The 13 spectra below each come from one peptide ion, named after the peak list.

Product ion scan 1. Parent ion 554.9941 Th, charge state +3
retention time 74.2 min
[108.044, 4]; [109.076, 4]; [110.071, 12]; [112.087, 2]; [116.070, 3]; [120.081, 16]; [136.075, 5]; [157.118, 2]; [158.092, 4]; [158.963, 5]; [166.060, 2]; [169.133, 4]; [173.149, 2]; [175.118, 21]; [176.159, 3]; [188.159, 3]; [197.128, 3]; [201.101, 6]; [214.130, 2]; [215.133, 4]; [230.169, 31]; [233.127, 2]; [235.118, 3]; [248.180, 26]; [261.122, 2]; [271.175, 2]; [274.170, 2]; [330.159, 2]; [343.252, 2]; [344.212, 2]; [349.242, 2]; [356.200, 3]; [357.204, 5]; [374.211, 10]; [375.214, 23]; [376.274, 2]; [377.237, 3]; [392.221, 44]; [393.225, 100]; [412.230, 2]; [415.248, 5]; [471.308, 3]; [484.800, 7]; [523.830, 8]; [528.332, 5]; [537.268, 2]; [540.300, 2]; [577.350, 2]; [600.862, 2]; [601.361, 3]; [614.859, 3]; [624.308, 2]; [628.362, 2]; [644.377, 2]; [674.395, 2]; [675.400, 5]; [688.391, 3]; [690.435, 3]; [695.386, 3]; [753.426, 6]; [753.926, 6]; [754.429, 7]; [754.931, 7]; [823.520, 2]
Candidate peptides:
#1 (tmt)-FYAK(tmt)PYFLR, probability 90%
Matched intensity: 22%; Source protein: Protein SHQ1 homolog (Shq1, Q7TMX5)
What each peak is:
m/z 112.087: R-NH3 immonium
m/z 120.081: F immonium
m/z 136.075: Y immonium
m/z 158.092: y1-NH3
m/z 175.118: y1
m/z 230.169: intact tag
m/z 271.175: y2-NH3
m/z 349.242: a1
m/z 377.237: b1
m/z 484.800: b4++
m/z 540.300: b2
m/z 614.859: b6++
m/z 688.391: b7++
m/z 695.386: y5

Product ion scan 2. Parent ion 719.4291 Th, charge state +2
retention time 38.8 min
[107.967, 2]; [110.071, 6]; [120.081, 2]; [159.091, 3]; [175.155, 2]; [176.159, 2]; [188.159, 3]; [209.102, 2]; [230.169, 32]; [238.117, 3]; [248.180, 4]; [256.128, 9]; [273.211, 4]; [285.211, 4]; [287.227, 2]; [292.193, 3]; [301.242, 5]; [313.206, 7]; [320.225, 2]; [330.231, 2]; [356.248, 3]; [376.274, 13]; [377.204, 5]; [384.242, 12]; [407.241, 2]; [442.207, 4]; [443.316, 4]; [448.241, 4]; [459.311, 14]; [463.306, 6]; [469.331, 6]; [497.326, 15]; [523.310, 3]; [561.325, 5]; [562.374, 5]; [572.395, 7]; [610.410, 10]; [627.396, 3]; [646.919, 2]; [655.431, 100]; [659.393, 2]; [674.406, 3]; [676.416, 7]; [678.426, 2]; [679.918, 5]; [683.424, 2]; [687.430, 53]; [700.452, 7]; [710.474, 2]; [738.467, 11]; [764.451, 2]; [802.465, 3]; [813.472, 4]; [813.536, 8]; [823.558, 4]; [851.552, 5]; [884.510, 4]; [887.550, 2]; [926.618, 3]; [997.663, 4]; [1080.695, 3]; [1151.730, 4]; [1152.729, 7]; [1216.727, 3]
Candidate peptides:
#1 (tmt)-M(ox)AILQIM(ox)K(tmt), probability 90%
Matched intensity: 46%; Source protein: Transcription intermediary factor 1-beta (Trim28, Q62318)
What each peak is:
m/z 230.169: intact tag
m/z 376.274: y1
m/z 377.204: b1
m/z 384.242: b2-CH4SO
m/z 448.241: b2
m/z 459.311: y2-CH4SO
m/z 497.326: b3-CH4SO
m/z 523.310: y2
m/z 561.325: b3
m/z 572.395: y3-CH4SO
m/z 610.410: b4-CH4SO
m/z 674.406: b4
m/z 687.430: p-CH4SO++
m/z 700.452: y4-CH4SO
m/z 738.467: b5-CH4SO
m/z 764.451: y4
m/z 802.465: b5
m/z 813.536: y5-CH4SO
m/z 851.552: b6-CH4SO
m/z 926.618: y6-CH4SO

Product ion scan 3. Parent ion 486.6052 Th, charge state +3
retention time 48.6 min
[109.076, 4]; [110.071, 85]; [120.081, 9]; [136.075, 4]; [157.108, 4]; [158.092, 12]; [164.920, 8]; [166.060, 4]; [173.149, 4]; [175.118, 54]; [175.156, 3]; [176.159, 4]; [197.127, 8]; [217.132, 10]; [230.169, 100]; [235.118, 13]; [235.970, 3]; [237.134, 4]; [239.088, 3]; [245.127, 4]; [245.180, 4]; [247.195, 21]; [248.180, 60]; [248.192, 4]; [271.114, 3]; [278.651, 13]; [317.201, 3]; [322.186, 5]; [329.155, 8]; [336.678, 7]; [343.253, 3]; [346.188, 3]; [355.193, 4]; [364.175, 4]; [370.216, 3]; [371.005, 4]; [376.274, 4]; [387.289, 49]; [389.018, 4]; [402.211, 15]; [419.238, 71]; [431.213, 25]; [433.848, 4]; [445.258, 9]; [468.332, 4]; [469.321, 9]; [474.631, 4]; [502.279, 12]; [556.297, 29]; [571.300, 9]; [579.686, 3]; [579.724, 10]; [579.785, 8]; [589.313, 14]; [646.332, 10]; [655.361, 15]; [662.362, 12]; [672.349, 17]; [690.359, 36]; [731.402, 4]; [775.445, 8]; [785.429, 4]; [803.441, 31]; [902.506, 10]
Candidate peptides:
#1 (tmt)-SQGSTLVHPFR, probability 99%
Matched intensity: 66%; Source protein: Nucleolar protein 14 (Nop14, Q8R3N1)
What each peak is:
m/z 110.071: H immonium
m/z 120.081: F immonium
m/z 157.108: y1-H2O
m/z 158.092: y1-NH3
m/z 175.118: y1
m/z 217.132: internal PF-CO
m/z 230.169: intact tag
m/z 235.118: internal HP
m/z 237.134: internal VH
m/z 245.127: internal PF
m/z 278.651: y4++
m/z 317.201: b1
m/z 322.186: y2
m/z 402.211: y3-NH3
m/z 419.238: y3
m/z 445.258: b2
m/z 502.279: b3
m/z 556.297: y4
m/z 571.300: y10++
m/z 589.313: b4
m/z 655.361: y5
m/z 662.362: a5
m/z 672.349: b5-H2O
m/z 690.359: b5
m/z 775.445: a6
m/z 785.429: b6-H2O
m/z 803.441: b6
m/z 902.506: b7

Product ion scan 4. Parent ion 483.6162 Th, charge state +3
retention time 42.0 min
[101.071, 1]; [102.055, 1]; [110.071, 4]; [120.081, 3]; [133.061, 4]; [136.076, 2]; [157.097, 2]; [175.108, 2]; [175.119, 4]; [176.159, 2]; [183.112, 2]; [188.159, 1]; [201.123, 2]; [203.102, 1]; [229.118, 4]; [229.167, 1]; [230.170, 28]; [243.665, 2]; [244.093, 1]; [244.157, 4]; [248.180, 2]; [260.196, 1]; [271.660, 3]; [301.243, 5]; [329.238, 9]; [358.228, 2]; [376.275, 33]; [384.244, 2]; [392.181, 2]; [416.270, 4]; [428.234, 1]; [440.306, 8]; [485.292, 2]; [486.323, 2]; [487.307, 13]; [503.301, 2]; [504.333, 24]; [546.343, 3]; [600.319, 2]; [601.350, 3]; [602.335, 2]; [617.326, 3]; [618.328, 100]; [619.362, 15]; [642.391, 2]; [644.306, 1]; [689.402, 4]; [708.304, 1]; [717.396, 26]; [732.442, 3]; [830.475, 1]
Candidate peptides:
#1 (tmt)-VSSDVIDQK(tmt), probability 99%
Matched intensity: 82%; Source protein: Eukaryotic translation initiation factor 3 subunit L (Eif3l, Q8QZY1)
What each peak is:
m/z 101.071: Q immonium
m/z 201.123: internal ID-CO
m/z 229.118: internal ID
m/z 230.170: intact tag
m/z 244.093: internal DQ
m/z 244.157: y2-NH3++
m/z 301.243: a1
m/z 329.238: b1
m/z 376.275: y1
m/z 416.270: b2
m/z 485.292: b3-H2O
m/z 486.323: y2-H2O
m/z 487.307: y2-NH3
m/z 503.301: b3
m/z 504.333: y2
m/z 600.319: b4-H2O
m/z 601.350: y3-H2O
m/z 602.335: y3-NH3
m/z 618.328: b4
m/z 619.362: y3
m/z 689.402: a5
m/z 717.396: b5
m/z 732.442: y4
m/z 830.475: b6

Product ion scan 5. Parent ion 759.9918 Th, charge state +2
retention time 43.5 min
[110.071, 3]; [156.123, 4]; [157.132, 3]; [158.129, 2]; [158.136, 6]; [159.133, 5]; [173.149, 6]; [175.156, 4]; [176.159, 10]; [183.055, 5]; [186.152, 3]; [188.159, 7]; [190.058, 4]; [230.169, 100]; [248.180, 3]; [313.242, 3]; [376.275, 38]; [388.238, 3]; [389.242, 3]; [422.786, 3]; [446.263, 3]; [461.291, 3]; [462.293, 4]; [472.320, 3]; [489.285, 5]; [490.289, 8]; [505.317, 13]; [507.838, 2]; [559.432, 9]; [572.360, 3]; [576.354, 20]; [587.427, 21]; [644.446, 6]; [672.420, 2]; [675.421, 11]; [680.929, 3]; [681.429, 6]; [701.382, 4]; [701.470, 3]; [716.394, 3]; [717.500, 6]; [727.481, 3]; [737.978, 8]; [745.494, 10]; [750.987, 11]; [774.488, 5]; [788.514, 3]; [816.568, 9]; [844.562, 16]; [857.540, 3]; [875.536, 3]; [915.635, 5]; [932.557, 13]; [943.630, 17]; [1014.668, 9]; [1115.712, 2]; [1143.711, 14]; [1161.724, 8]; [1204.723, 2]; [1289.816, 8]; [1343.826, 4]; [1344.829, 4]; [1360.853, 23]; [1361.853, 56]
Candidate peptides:
#1 (tmt)-K(tmt)GTVVAEK(tmt), probability 99%
Matched intensity: 60%; Source protein: Coronin-1A (Coro1a, O89053)
What each peak is:
m/z 230.169: intact tag
m/z 376.275: y1
m/z 422.786: b4++
m/z 472.320: b5++
m/z 505.317: y2
m/z 507.838: b6++
m/z 559.432: a1
m/z 572.360: b7++
m/z 576.354: y3
m/z 587.427: b1
m/z 644.446: b2
m/z 675.421: y4
m/z 717.500: a3
m/z 727.481: b3-H2O
m/z 745.494: b3
m/z 750.987: p-H2O++
m/z 774.488: y5
m/z 816.568: a4
m/z 844.562: b4
m/z 875.536: y6
m/z 915.635: a5
m/z 932.557: y7
m/z 943.630: b5
m/z 1014.668: b6
m/z 1115.712: a7
m/z 1143.711: b7

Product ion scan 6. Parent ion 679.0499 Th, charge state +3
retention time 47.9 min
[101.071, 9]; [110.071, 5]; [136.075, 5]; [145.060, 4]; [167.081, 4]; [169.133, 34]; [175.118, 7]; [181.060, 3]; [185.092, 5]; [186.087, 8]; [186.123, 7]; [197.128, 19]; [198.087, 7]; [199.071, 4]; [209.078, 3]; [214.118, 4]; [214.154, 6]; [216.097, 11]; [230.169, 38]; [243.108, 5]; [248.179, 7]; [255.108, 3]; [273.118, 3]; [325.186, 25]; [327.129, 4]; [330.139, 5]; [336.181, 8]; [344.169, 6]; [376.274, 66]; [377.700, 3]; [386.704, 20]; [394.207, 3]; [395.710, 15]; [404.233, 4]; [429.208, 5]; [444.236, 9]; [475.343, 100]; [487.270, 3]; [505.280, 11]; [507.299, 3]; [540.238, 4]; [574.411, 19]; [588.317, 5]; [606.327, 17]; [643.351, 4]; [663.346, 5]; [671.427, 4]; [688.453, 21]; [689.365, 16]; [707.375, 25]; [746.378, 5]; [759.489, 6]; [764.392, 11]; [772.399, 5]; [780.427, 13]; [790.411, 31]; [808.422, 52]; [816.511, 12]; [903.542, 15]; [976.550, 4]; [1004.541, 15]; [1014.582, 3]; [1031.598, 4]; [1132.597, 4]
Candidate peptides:
#1 (tmt)-SSTTTTPVQSGANVVK(tmt), probability 99%
Matched intensity: 80%; Source protein: Transcription factor Sp2 (Sp2, Q9D2H6)
What each peak is:
m/z 101.071: Q immonium
m/z 145.060: internal SG
m/z 169.133: internal PV-CO
m/z 186.087: internal AN
m/z 186.123: internal NV-CO
m/z 197.128: internal PV
m/z 198.087: internal QS-H2O
m/z 214.118: internal NV
m/z 216.097: internal QS
m/z 230.169: intact tag
m/z 243.108: internal GAN
m/z 255.108: internal QSG-H2O
m/z 273.118: internal QSG
m/z 325.186: internal PVQ
m/z 330.139: internal SGAN
m/z 376.274: y1
m/z 404.233: b2
m/z 475.343: y2
m/z 487.270: b3-H2O
m/z 505.280: b3
m/z 507.299: y8-H2O++
m/z 574.411: y3
m/z 588.317: b4-H2O
m/z 606.327: b4
m/z 671.427: y4-NH3
m/z 688.453: y4
m/z 689.365: b5-H2O
m/z 707.375: b5
m/z 759.489: y5
m/z 780.427: a6
m/z 790.411: b6-H2O
m/z 808.422: b6
m/z 816.511: y6
m/z 903.542: y7
m/z 976.550: a8
m/z 1004.541: b8
m/z 1014.582: y8-NH3
m/z 1031.598: y8
m/z 1132.597: b9

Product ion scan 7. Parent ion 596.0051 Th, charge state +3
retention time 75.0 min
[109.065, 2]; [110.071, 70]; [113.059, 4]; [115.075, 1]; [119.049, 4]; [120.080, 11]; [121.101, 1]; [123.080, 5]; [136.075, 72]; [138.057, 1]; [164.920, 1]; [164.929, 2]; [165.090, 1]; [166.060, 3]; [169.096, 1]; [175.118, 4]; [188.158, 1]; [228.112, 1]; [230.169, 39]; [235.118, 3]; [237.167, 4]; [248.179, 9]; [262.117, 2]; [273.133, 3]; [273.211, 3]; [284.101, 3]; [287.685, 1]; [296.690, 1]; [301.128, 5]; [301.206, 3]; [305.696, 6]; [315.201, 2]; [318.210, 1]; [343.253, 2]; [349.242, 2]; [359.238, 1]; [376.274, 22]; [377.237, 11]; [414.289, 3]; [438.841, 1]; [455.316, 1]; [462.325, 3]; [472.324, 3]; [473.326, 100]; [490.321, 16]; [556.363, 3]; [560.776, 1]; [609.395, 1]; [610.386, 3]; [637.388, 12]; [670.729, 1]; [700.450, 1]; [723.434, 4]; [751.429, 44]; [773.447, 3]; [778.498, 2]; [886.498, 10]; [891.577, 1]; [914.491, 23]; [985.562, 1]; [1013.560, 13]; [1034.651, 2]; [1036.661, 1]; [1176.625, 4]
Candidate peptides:
#1 (tmt)-FIFNYVYHPK(tmt), probability 99%
Matched intensity: 86%; Source protein: Polycomb protein Suz12 (Suz12, Q80U70)
What each peak is:
m/z 110.071: H immonium
m/z 120.080: F immonium
m/z 136.075: Y immonium
m/z 230.169: intact tag
m/z 235.118: internal HP
m/z 237.167: y2++
m/z 262.117: internal FN
m/z 273.133: internal YH-CO
m/z 301.128: internal YH
m/z 305.696: y3++
m/z 349.242: a1
m/z 376.274: y1
m/z 377.237: b1
m/z 455.316: y2-H2O
m/z 462.325: a2
m/z 473.326: y2
m/z 490.321: b2
m/z 609.395: a3
m/z 610.386: y3
m/z 637.388: b3
m/z 723.434: a4
m/z 751.429: b4
m/z 773.447: y4
m/z 886.498: a5
m/z 914.491: b5
m/z 985.562: a6
m/z 1013.560: b6
m/z 1176.625: b7

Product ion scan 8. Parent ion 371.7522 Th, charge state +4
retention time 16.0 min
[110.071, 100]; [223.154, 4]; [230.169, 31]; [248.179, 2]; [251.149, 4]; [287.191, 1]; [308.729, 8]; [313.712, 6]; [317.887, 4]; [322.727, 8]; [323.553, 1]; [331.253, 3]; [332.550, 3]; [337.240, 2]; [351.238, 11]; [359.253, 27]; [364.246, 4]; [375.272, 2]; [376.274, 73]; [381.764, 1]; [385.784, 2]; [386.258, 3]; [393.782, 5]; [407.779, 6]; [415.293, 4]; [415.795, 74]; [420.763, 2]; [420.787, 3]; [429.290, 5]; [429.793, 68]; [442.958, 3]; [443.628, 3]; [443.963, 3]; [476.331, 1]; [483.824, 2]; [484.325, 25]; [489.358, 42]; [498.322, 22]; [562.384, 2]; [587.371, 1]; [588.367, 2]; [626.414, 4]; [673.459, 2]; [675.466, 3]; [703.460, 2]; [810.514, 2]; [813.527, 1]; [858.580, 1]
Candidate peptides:
#1 (tmt)-GK(tmt)TLHIK(tmt), probability 98%
Matched intensity: 63%
What each peak is:
m/z 110.071: H immonium
m/z 223.154: internal LH-CO
m/z 230.169: intact tag
m/z 251.149: internal LH
m/z 287.191: b1
m/z 313.712: y3++
m/z 322.727: b2++
m/z 332.550: b5+++
m/z 364.246: b3-H2O++
m/z 376.274: y1
m/z 420.787: b4-H2O++
m/z 429.793: b4++
m/z 489.358: y2
m/z 498.322: b5++
m/z 626.414: y3
m/z 858.580: b4

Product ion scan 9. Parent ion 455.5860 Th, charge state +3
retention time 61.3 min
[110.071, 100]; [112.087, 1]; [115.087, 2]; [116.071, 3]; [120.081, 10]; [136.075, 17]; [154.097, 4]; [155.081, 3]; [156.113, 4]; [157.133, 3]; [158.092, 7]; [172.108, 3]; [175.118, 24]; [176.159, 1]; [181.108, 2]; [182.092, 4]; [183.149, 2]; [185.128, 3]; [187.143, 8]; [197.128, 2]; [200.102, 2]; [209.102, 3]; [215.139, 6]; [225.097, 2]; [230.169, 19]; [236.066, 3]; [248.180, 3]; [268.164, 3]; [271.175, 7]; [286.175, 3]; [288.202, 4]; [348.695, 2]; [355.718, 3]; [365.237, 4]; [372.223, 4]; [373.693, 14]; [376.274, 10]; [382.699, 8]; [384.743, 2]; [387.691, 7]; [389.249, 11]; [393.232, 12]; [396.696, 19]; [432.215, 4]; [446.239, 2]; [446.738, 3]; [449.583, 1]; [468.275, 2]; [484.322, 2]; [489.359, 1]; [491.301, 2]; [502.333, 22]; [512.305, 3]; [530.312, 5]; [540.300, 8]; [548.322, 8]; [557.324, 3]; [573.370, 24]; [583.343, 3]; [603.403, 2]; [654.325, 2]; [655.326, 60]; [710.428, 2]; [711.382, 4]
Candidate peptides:
#1 (tmt)-YFDHALTLR, probability 99%
Matched intensity: 79%; Source protein: Protein FAM91A1 (Fam91a1, Q3UVG3)
What each peak is:
m/z 110.071: H immonium
m/z 112.087: R-NH3 immonium
m/z 120.081: F immonium
m/z 136.075: Y immonium
m/z 157.133: internal AL-CO
m/z 158.092: y1-NH3
m/z 175.118: y1
m/z 181.108: internal HA-CO
m/z 185.128: internal AL
m/z 187.143: internal LT-CO
m/z 197.128: internal LT-H2O
m/z 209.102: internal HA
m/z 215.139: internal LT
m/z 230.169: intact tag
m/z 268.164: internal ALT-H2O
m/z 271.175: y2-NH3
m/z 286.175: internal ALT
m/z 288.202: y2
m/z 355.718: y6++
m/z 365.237: a1
m/z 372.223: y3-NH3
m/z 387.691: b4-H2O++
m/z 389.249: y3
m/z 393.232: b1
m/z 396.696: b4++
m/z 432.215: b5++
m/z 449.583: p-H2O+++
m/z 484.322: y4-H2O
m/z 502.333: y4
m/z 512.305: a2
m/z 540.300: b2
m/z 573.370: y5
m/z 655.326: b3
m/z 710.428: y6

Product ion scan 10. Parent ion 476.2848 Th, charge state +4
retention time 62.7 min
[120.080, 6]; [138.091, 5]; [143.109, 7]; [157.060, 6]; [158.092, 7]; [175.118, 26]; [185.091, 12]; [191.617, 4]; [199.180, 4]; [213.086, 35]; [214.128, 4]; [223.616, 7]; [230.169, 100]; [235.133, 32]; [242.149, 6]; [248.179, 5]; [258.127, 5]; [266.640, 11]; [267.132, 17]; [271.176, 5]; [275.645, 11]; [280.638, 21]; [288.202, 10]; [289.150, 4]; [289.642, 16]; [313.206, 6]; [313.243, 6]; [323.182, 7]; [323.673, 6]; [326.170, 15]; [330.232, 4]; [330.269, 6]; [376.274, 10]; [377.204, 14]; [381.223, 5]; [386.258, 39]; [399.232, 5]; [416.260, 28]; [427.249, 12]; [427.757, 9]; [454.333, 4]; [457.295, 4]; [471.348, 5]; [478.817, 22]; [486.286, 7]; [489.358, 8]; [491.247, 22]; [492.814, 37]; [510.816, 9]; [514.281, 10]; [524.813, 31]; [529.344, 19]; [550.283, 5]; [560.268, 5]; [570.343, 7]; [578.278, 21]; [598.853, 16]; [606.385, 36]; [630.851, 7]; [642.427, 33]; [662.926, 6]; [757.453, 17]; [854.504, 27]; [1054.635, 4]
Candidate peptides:
#1 (tmt)-M(ox)NSIK(tmt)PDLIQLR, probability 99%
Matched intensity: 54%
What each peak is:
m/z 158.092: y1-NH3
m/z 175.118: y1
m/z 230.169: intact tag
m/z 271.176: y2-NH3
m/z 288.202: y2
m/z 313.206: y5-NH3++
m/z 326.170: internal PDL
m/z 377.204: b1
m/z 399.232: y3-NH3
m/z 416.260: y3
m/z 427.249: b2-CH4SO
m/z 427.757: y7++
m/z 491.247: b2
m/z 514.281: b3-CH4SO
m/z 524.813: b5++
m/z 529.344: y4
m/z 550.283: a3
m/z 560.268: b3-H2O
m/z 570.343: internal K(tmt)PD
m/z 578.278: b3
m/z 606.385: y8++
m/z 630.851: b7++
m/z 642.427: y5
m/z 662.926: y9++
m/z 757.453: y6
m/z 854.504: y7

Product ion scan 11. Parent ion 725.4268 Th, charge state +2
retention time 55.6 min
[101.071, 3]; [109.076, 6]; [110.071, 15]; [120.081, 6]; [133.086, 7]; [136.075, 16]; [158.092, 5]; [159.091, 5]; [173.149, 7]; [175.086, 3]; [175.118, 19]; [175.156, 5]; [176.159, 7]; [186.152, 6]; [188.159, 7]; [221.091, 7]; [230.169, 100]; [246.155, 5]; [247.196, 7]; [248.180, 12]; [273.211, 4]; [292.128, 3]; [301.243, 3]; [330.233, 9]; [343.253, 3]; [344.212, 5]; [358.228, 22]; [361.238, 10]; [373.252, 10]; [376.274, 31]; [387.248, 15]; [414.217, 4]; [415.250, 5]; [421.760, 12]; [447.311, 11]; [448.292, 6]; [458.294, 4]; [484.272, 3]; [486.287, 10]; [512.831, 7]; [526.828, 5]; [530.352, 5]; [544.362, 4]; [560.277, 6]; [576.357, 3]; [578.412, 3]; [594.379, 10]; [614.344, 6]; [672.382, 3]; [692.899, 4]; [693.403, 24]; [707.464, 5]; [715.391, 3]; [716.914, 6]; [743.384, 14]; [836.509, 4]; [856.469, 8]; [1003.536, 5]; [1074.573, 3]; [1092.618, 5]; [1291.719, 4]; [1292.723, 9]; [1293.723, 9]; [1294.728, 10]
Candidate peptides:
#1 (tmt)-QQQELFAK(tmt), probability 99%
Matched intensity: 45%; Source protein: Protein Dr1 (Dr1, Q91WV0)
What each peak is:
m/z 101.071: Q immonium
m/z 120.081: F immonium
m/z 230.169: intact tag
m/z 330.233: a1
m/z 358.228: b1
m/z 376.274: y1
m/z 447.311: y2
m/z 458.294: a2
m/z 486.287: b2
m/z 594.379: y3
m/z 614.344: b3
m/z 707.464: y4
m/z 715.391: a4
m/z 716.914: p-NH3++
m/z 743.384: b4
m/z 836.509: y5
m/z 856.469: b5
m/z 1003.536: b6
m/z 1074.573: b7
m/z 1092.618: y7

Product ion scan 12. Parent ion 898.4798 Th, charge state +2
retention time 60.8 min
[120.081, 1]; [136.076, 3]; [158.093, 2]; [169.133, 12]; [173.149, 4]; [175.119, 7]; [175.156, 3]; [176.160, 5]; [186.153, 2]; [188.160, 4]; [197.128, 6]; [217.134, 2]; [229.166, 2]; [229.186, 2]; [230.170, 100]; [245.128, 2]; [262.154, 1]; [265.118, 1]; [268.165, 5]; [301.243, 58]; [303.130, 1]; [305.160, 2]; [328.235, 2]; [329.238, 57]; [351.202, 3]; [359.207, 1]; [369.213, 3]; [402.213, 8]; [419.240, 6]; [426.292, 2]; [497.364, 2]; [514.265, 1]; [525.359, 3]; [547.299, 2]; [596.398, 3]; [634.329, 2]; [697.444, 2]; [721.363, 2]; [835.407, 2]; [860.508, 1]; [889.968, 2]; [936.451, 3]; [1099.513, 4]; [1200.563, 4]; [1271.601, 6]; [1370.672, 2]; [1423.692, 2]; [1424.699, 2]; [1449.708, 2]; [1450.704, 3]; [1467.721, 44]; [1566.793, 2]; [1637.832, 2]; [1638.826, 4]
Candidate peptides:
#1 (tmt)-VPVATYTNSSQPFR, probability 99%
Matched intensity: 90%; Source protein: DNA polymerase delta subunit 2 (Pold2, O35654)
What each peak is:
m/z 120.081: F immonium
m/z 136.076: Y immonium
m/z 158.093: y1-NH3
m/z 169.133: internal PV-CO
m/z 175.119: y1
m/z 197.128: internal PV
m/z 217.134: internal PF-CO
m/z 230.170: intact tag
m/z 245.128: internal PF
m/z 265.118: internal TY
m/z 268.165: internal PVA
m/z 301.243: a1
m/z 303.130: internal TNS
m/z 305.160: y2-NH3
m/z 329.238: b1
m/z 369.213: internal PVAT
m/z 402.213: y3-NH3
m/z 419.240: y3
m/z 426.292: b2
m/z 497.364: a3
m/z 525.359: b3
m/z 547.299: y4
m/z 596.398: b4
m/z 634.329: y5
m/z 697.444: b5
m/z 721.363: y6
m/z 835.407: y7
m/z 860.508: b6
m/z 889.968: p-NH3++
m/z 936.451: y8
m/z 1099.513: y9
m/z 1200.563: y10
m/z 1271.601: y11
m/z 1370.672: y12
m/z 1449.708: y13-H2O
m/z 1450.704: y13-NH3
m/z 1467.721: y13

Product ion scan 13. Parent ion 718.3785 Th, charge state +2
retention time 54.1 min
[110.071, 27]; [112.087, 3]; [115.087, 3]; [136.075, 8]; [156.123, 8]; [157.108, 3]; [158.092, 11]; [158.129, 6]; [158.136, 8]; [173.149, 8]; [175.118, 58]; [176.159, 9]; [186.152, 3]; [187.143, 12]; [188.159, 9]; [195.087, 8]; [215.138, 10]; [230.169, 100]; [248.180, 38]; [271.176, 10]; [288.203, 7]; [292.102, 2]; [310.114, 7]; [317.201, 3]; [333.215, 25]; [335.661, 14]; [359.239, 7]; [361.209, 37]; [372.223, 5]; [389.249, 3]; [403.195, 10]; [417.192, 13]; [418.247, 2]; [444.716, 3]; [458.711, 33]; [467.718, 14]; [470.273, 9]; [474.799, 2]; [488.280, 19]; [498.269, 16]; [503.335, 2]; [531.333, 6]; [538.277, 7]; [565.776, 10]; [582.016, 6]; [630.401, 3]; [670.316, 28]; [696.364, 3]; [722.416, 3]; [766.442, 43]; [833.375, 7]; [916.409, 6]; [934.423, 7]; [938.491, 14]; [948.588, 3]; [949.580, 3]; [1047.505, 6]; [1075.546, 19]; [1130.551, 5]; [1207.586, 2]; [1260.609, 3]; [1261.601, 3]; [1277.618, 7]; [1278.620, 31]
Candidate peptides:
#1 (tmt)-MHGDYTLTLR, probability 99%
Matched intensity: 72%; Source protein: Phosphatidylinositol 3-kinase regulatory subunit alpha (Pik3r1, P26450)
What each peak is:
m/z 110.071: H immonium
m/z 112.087: R-NH3 immonium
m/z 136.075: Y immonium
m/z 157.108: y1-H2O
m/z 158.092: y1-NH3
m/z 175.118: y1
m/z 187.143: internal TL-CO
m/z 195.087: internal HG
m/z 215.138: internal TL
m/z 230.169: intact tag
m/z 271.176: y2-NH3
m/z 288.203: y2
m/z 310.114: internal HGD
m/z 333.215: a1
m/z 361.209: b1
m/z 372.223: y3-NH3
m/z 389.249: y3
m/z 417.192: b5++
m/z 458.711: b6-H2O++
m/z 467.718: b6++
m/z 470.273: a2
m/z 498.269: b2
m/z 538.277: y9++
m/z 565.776: b8-H2O++
m/z 670.316: b4
m/z 766.442: y6
m/z 833.375: b5
m/z 916.409: b6-H2O
m/z 934.423: b6
m/z 938.491: y8
m/z 1047.505: b7
m/z 1075.546: y9
m/z 1130.551: b8-H2O

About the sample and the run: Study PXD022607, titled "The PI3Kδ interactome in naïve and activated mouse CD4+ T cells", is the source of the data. The sample was prepared from Mus musculus. Conditions of this sample: material: CD4+ T cell blasts; extract: streptavidin affinity purification; mixed: p110δ-AviTag vs control pull-down, unstimulated vs TCR-stimulated. The peptides result from digestion with trypsin. The mass spectrometer used was Q Exactive Plus, with HCD as the fragmentation method.